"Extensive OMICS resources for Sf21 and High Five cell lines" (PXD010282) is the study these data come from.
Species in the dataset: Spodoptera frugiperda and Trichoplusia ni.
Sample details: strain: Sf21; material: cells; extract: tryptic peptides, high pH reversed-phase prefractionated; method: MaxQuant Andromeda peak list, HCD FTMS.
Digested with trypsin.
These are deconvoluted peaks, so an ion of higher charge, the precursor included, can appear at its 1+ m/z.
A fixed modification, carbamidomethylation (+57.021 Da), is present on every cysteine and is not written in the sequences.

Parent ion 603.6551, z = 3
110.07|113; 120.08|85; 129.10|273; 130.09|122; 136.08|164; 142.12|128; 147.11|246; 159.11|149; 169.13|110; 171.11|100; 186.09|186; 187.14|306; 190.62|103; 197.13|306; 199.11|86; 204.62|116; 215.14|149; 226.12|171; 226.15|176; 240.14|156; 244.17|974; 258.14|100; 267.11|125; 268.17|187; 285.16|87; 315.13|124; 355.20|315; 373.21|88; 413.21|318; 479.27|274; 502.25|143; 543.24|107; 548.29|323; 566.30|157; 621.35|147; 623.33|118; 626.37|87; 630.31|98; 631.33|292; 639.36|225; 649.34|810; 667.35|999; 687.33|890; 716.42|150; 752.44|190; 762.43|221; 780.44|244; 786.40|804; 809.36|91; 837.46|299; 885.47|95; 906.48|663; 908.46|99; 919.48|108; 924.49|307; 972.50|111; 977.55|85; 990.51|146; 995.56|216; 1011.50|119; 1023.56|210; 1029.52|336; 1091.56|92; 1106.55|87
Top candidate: RGPPASTIGSVVGQEEPK
Posterior probability: 0.99
Modifications: none; Elemental formula: C77H129N23O27; Calculated monoisotopic mass: 1807.9428 Da; Error: +0.4 ppm; Matched intensity: 77%; Bonds covered: 14 of 17; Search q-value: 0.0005; Residues the ladder does not order: R1-P4
Labelled peaks:
110.07|113 "?"; 120.08|85 "?"; 129.10|273 "y1-H2O"; 130.09|122 "y1-NH3"; 136.08|164 "?"; 142.12|128 "?"; 147.11|246 "y1"; 159.11|149 "?"; 169.13|110 "?"; 171.11|100 "int(IG)"; 186.09|186 "int(GQ)"; 187.14|306 "int(TI-CO)"; 190.62|103 "?"; 197.13|306 "int(TI-H2O)"; 199.11|86 "?"; 204.62|116 "b4++"; 215.14|149 "int(TI)"; 226.12|171 "?"; 226.15|176 "y2-H2O"; 240.14|156 "b5++"; 244.17|974 "y2"; 258.14|100 "int(IGS)"; 267.11|125 "?"; 268.17|187 "?"; 285.16|87 "int(VGQ)"; 315.13|124 "int(GQE)"; 355.20|315 "y3-H2O"; 373.21|88 "y3"; 413.21|318 "?"; 479.27|274 "b5"; 502.25|143 "y4"; 543.24|107 "?"; 548.29|323 "b6-H2O"; 566.30|157 "b6"; 621.35|147 "?"; 623.33|118 "?"; 626.37|87 "?"; 630.31|98 "y5"; 631.33|292 "?"; 639.36|225 "a7"; 649.34|810 "b7-H2O"; 667.35|999 "b7"; 687.33|890 "y6"; 716.42|150 "?"; 752.44|190 "a8"; 762.43|221 "b8-H2O"; 780.44|244 "b8"; 786.40|804 "y7"; 809.36|91 "?"; 837.46|299 "b9"; 885.47|95 "y8"; 906.48|663 "b10-H2O"; 908.46|99 "?"; 919.48|108 "?"; 924.49|307 "b10"; 972.50|111 "y9"; 977.55|85 "?"; 990.51|146 "?"; 995.56|216 "a11"; 1011.50|119 "?"; 1023.56|210 "b11"; 1029.52|336 "y10"; 1091.56|92 "?"; 1106.55|87 "?"